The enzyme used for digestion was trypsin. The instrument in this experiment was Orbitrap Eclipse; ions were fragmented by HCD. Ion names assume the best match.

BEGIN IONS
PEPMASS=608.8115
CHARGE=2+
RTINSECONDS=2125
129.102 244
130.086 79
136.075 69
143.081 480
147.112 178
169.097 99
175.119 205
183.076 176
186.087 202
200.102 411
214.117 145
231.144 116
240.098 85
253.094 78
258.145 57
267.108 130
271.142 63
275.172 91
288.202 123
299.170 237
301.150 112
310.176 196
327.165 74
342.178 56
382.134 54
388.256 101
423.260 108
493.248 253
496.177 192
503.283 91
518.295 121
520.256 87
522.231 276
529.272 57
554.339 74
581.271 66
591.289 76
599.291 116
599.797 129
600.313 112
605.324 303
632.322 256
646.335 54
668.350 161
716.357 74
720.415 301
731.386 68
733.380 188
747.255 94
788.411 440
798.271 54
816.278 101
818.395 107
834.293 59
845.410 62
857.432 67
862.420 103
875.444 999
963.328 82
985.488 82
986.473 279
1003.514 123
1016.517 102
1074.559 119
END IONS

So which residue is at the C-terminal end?
Lysine [K].

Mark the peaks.
147.11 is y1 +K | 275.17 is y2 +Q | 388.26 is y3 +L | 503.28 is y4 +D | 632.32 is y5 +E | 731.39 is y6 +V | 788.41 is y7 +G | 875.44 is y8 +S | 1003.51 is y9 +Q | 1074.56 is y10 +A | 143.08 is b2 +AA | 214.12 is b3 +A | 342.18 is b4 +Q | 129.10 is y1-H2O | 130.09 is y1-NH3 | 258.15 is y2-NH3 | 857.43 is y8-H2O | 985.49 is y9-H2O | 986.47 is y9-NH3 | 493.25 is y9-H2O²⁺ | 599.80 is p-H2O²⁺ | 200.10 is AQ internal | 271.14 is AAQ internal

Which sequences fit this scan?
- AAAQSGVEDLQK (prob. 99%)

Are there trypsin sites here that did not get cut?
It has none.

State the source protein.
Golgin subfamily A member 2 isoform X2 (Golga2, A0A9J7G9E8), residues 361 to 372.